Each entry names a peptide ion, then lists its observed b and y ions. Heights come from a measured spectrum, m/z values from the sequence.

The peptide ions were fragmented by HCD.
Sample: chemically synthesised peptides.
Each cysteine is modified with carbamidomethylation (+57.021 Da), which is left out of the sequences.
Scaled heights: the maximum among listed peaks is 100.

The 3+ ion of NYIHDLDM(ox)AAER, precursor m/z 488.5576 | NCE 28
175.12 = 20 <y1>
188.10 = 1 <y3(2+)>
223.62 = 3 <y4(2+)>
278.11 = 11 <b2>
297.14 = 15 <y5(2+)>
304.16 = 24 <y2>
322.15 = 1 <b5(2+)>
354.65 = 6 <y6(2+)>
375.20 = 82 <y3>
391.20 = 3 <b3>
411.19 = 1 <y7(2+)>
436.20 = 11 <b7(2+)>
446.24 = 100 <y4>
509.72 = 9 <b8(2+)>
537.24 = 41 <y9(2+)>
593.27 = 18 <y5>
593.78 = 28 <y10(2+)>
675.31 = 18 <y11(2+)>
708.30 = 12 <y6>
756.37 = 4 <b6>
821.38 = 5 <y7>
871.39 = 21 <b7>
936.41 = 13 <y8>
1018.43 = 3 <b8>
1073.47 = 2 <y9>

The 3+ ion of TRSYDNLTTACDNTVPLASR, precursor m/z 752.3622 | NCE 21
175.12 = 1 <y1>
258.16 = 1 <b2>
262.15 = 8 <y2>
272.17 = 16 <y5(2+)>
321.70 = 2 <y6(2+)>
333.19 = 6 <y3>
425.71 = 2 <b7(2+)>
429.25 = 1 <y8(2+)>
446.27 = 2 <y4>
476.23 = 6 <b8(2+)>
526.75 = 2 <b9(2+)>
543.32 = 100 <y5>
562.27 = 3 <b10(2+)>
566.77 = 7 <y10(2+)>
602.29 = 3 <y11(2+)>
623.28 = 3 <b5>
642.29 = 2 <b11(2+)>
642.39 = 19 <y6>
652.82 = 6 <y12(2+)>
699.80 = 6 <b12(2+)>
703.34 = 3 <y13(2+)>
737.32 = 5 <b6>
743.44 = 8 <y7>
756.82 = 5 <b13(2+)>
807.35 = 24 <b14(2+)>
850.41 = 13 <b7>
856.88 = 11 <b15(2+)>
857.48 = 4 <y8>
951.45 = 10 <b8>
961.95 = 1 <b17(2+)>
972.51 = 12 <y9>
997.47 = 2 <b18(2+)>
1052.50 = 7 <b9>
1123.54 = 10 <b10>
1132.54 = 14 <y10>
1203.58 = 5 <y11>
1283.57 = 2 <b11>
1304.63 = 4 <y12>
1398.60 = 2 <b12>
1405.67 = 1 <y13>
1512.64 = 1 <b13>
1613.69 = 1 <b14>
1712.75 = 4 <b15>

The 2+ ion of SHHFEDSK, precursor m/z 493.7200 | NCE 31
147.11 = 21 <y1>
225.10 = 100 <b2>
234.14 = 85 <y2>
362.16 = 19 <b3>
450.20 = 14 <y7(2+)>
478.21 = 21 <y4>
625.28 = 34 <y5>
753.30 = 38 <b6>
762.34 = 71 <y6>

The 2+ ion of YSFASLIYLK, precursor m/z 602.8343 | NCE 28
147.11 = 50 <y1>
251.10 = 78 <b2>
260.20 = 30 <y2>
398.17 = 24 <b3>
423.26 = 30 <y3>
477.79 = 30 <y8(2+)>
536.34 = 27 <y4>
736.46 = 64 <y6>
807.50 = 88 <y7>
954.57 = 100 <y8>
1041.60 = 63 <y9>

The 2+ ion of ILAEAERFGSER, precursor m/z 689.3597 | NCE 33
175.12 = 100 <y1>
227.18 = 68 <b2>
298.21 = 22 <b3>
304.16 = 6 <y2>
376.20 = 52 <y6(2+)>
391.19 = 4 <y3>
427.26 = 7 <b4>
440.72 = 3 <y7(2+)>
476.24 = 67 <y8(2+)>
498.29 = 3 <b5>
540.76 = 8 <y9(2+)>
576.28 = 24 <y10(2+)>
595.28 = 33 <y5>
627.33 = 3 <b6>
632.82 = 24 <y11(2+)>
751.38 = 9 <y6>
783.44 = 14 <b7>
930.50 = 4 <b8>
951.46 = 3 <y8>
987.53 = 3 <b9>
1074.56 = 6 <b10>
1080.51 = 2 <y9>
1151.54 = 7 <y10>
1203.60 = 50 <b11>

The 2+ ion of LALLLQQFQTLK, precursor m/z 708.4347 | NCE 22
147.11 = 37 <y1>
185.13 = 41 <b2>
298.21 = 91 <b3>
361.24 = 26 <y3>
411.30 = 68 <b4>
524.38 = 40 <b5>
616.37 = 48 <y10(2+)>
636.37 = 41 <y5>
764.43 = 54 <y6>
892.49 = 100 <y7>
1005.57 = 98 <y8>

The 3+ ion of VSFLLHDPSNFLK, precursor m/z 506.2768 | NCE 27
147.11 = 4 <y1>
187.11 = 16 <b2>
260.20 = 3 <y2>
261.16 = 4 <y4(2+)>
334.18 = 1 <b3>
353.20 = 2 <y6(2+)>
406.72 = 1 <b7(2+)>
407.27 = 1 <y3>
410.71 = 1 <y7(2+)>
447.26 = 1 <b4>
479.24 = 18 <y8(2+)>
521.31 = 1 <y4>
535.79 = 17 <y9(2+)>
555.78 = 1 <b10(2+)>
592.33 = 16 <y10(2+)>
608.34 = 1 <y5>
665.86 = 59 <y11(2+)>
705.39 = 25 <y6>
709.38 = 100 <y12(2+)>
812.43 = 1 <b7>
820.42 = 12 <y7>
957.48 = 11 <y8>
1070.56 = 4 <y9>
1110.56 = 1 <b10>
1183.65 = 1 <y10>
1257.63 = 1 <b11>

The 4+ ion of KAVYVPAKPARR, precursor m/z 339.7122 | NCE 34
175.12 = 21 <y1>
200.14 = 8 <b2>
250.16 = 14 <y4(2+)>
265.84 = 16 <y7(3+)>
299.21 = 8 <b3>
314.21 = 13 <y5(2+)>
331.22 = 1 <y2>
349.72 = 29 <y6(2+)>
398.25 = 100 <y7(2+)>
402.26 = 1 <y3>
447.79 = 3 <y8(2+)>
462.27 = 29 <b4>
499.31 = 19 <y4>
529.32 = 4 <y9(2+)>
561.34 = 2 <b5>
627.40 = 2 <y5>
698.44 = 3 <y6>
795.49 = 1 <y7>

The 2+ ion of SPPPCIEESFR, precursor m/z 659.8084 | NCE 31
175.12 = 18 <y1>
185.09 = 43 <b2>
282.14 = 11 <b3>
409.22 = 5 <y3>
519.24 = 28 <y8(2+)>
538.26 = 4 <y4>
567.77 = 100 <y9(2+)>
616.29 = 21 <y10(2+)>
667.30 = 5 <y5>
780.39 = 5 <y6>
940.42 = 7 <y7>
1037.47 = 30 <y8>
1134.52 = 59 <y9>

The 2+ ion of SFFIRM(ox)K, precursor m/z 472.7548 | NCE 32
147.11 = 7 <y1>
235.11 = 49 <b2>
282.17 = 1 <y4(2+)>
294.15 = 3 <y2>
326.18 = 1 <b5(2+)>
355.70 = 44 <y5(2+)>
382.18 = 10 <b3>
429.24 = 21 <y6(2+)>
450.25 = 21 <y3>
563.33 = 43 <y4>
651.36 = 4 <b5>
710.40 = 100 <y5>
798.40 = 1 <b6>
857.47 = 3 <y6>

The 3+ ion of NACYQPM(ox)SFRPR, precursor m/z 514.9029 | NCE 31
175.12 = 5 <y1>
186.09 = 26 <b2>
272.17 = 12 <y2>
346.12 = 17 <b3>
405.21 = 1 <y6(2+)>
453.73 = 74 <y7(2+)>
517.76 = 25 <y8(2+)>
599.30 = 89 <y9(2+)>
662.37 = 2 <y5>
679.31 = 100 <y10(2+)>
714.83 = 16 <y11(2+)>
906.46 = 9 <y7>

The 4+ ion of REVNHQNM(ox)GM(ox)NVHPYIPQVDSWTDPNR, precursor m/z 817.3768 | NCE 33
175.12 = 12 <y1>
318.66 = 4 <b5(2+)>
382.69 = 8 <b6(2+)>
386.21 = 100 <y3>
439.71 = 9 <b7(2+)>
499.26 = 11 <b4>
501.24 = 8 <y4>
513.23 = 3 <b8(2+)>
527.23 = 20 <b13(3+)>
559.58 = 6 <b14(3+)>
602.29 = 23 <y5>
613.94 = 16 <b15(3+)>
636.32 = 22 <b5>
651.63 = 13 <b16(3+)>
657.81 = 14 <y11(2+)>
672.28 = 12 <b11(2+)>
721.82 = 18 <b12(2+)>
764.38 = 5 <b6>
788.37 = 12 <y6>
790.35 = 27 <b13(2+)>
875.40 = 27 <y7>
920.40 = 9 <b15(2+)>
976.95 = 17 <b16(2+)>
990.43 = 27 <y8>
1089.50 = 20 <y9>
1089.50 = 20 <b18(2+)>
1217.55 = 4 <y10>
1314.61 = 39 <y11>
1687.81 = 4 <y14>